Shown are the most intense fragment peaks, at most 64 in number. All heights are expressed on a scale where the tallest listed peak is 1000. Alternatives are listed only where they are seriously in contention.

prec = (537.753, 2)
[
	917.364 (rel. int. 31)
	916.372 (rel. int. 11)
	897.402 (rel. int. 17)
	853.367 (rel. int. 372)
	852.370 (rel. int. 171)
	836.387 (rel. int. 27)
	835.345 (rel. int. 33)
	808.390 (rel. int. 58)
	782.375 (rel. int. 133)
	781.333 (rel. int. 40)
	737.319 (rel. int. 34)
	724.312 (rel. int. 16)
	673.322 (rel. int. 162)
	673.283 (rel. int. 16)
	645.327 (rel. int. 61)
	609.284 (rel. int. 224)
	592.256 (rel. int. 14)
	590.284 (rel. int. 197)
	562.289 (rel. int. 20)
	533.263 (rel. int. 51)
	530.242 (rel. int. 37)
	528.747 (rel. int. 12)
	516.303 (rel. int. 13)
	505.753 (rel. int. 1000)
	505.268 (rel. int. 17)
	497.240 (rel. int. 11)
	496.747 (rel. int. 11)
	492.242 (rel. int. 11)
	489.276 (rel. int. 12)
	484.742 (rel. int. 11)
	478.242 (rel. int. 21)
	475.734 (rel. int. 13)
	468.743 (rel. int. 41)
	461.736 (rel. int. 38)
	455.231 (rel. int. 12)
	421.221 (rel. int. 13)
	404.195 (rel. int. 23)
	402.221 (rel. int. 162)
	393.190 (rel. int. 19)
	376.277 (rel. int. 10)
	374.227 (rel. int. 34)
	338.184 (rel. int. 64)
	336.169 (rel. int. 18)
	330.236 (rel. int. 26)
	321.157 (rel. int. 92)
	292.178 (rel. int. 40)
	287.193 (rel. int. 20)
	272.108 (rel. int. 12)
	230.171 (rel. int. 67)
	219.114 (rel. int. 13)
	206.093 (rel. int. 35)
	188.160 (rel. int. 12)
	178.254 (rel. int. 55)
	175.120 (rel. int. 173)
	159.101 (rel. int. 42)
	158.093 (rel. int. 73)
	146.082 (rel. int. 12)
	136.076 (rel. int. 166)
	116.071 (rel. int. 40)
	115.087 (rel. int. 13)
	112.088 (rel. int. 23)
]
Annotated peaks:
imm R-NH3	112.088
imm Y	136.076
y(1)-NH3	158.093
y(1)	175.120
tag ion	230.171
b(1)	287.193
y(2)-NH3	321.157
y(2)	338.184
a(2)	374.227
b(2)	402.221
y(3)-CH4SO	421.221
y(4)-CH4SO	478.242
a(3)	505.268
parent-CH4SO²⁺	505.753
parent-H2O²⁺	528.747
b(3)	533.263
a(4)	562.289
b(4)	590.284
y(5)-CH4SO	609.284
y(5)	673.283
b(5)-CH4SO	673.322
y(6)-CH4SO	724.312
b(5)	737.319
b(6)-CH4SO	836.387
Possible identities:
* [TMT6plex]-GDMGM[Oxidation]YR	0.99
Modifications: a TMT 6/10/11-plex tag on the N-terminus and oxidation on M5; Theoretical neutral mass: 1073.4837 Da; Matched intensity: 64%; Taxon: Desulfitobacterium hafniense; Order not shown by the fragments: none

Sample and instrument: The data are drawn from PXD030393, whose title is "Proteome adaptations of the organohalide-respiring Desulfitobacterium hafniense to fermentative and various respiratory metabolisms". Derived from Desulfitobacterium hafniense DCB-2. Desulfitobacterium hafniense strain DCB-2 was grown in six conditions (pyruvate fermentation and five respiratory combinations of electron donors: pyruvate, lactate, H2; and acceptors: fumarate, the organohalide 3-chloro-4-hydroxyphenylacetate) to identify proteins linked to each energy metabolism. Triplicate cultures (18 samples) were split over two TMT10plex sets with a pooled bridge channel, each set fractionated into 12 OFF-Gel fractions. The sample: strain: DCB-2; material: cells; extract: OFF-Gel peptide fraction; fraction: 06. Digestion protease: trypsin. How were the spectra acquired? On Orbitrap Fusion Lumos, using HCD.